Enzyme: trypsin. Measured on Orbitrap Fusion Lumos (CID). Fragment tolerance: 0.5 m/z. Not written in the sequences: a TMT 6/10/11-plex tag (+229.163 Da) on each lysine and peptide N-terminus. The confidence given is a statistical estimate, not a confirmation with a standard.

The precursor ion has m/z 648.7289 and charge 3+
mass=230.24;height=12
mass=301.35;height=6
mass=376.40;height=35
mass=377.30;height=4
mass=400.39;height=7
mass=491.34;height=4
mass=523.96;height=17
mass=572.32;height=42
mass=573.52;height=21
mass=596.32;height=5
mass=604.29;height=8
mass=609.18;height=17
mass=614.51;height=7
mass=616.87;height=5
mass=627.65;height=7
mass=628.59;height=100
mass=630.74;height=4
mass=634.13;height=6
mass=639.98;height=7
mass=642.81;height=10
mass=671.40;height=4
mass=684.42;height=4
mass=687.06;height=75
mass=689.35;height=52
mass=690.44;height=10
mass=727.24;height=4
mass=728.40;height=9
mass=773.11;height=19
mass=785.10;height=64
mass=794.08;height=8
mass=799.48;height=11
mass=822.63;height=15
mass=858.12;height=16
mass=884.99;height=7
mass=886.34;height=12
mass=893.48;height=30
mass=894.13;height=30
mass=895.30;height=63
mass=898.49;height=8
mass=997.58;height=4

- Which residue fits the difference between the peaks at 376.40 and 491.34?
  A difference of 114.94 is observed; it matches aspartate (D), residue mass 115.03.

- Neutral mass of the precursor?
  Mass (neutral) 1943.165 Da, computed as (m/z − 1.00728) × 3.

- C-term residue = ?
  K, that is, lysine.

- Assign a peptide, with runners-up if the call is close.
  - AVGDGVAVKPTDK (99%)

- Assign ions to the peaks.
  b9^2 628.59, y9^2 687.06, b12^2 785.10, y4 689.35, b4 572.32, y1 376.40, y11^2 773.11, y7^2 609.18, y5^2 523.96, y12^2 822.63, b7 799.48, precursor-H2O^3 642.81, y4 M+1 690.44, b6 728.40, b8 898.49, y2 491.34, y4-H2O 671.40, y1 M+1 377.30

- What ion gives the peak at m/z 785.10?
  The signal at m/z 785.10 corresponds to b12^2, namely the first 12 residues (AVGDGVAVKPTD), charge 2+.

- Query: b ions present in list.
  b4, b6, b7, b8, b9 and b12.

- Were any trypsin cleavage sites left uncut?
  Zero missed sites.

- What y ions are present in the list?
  y1, y2, y4, y5, y7, y9, y11 and y12.